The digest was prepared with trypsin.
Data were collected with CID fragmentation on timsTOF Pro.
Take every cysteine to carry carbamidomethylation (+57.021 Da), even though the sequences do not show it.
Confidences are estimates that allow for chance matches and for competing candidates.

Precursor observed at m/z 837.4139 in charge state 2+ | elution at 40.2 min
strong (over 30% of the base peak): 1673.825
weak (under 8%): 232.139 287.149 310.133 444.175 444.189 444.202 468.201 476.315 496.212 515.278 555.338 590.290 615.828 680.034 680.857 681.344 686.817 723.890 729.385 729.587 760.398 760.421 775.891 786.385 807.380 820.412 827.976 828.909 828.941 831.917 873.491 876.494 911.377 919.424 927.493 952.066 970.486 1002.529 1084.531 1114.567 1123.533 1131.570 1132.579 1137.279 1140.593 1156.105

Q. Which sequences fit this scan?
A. AGWEVEELGIDKDGR
Confidence in the match: 0.99

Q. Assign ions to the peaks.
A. 232.139 -> y2 | 287.149 -> a3 | 444.189 -> b4 | 590.290 -> y5 | 615.828 -> y11 2+ | 760.398 -> y7 | 828.909 -> parent-NH3 2+ | 873.491 -> y8 | 1002.529 -> y9 | 1084.531 -> b10 | 1131.570 -> y10 | 1673.825 -> parent

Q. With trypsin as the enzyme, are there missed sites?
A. 1: after K12.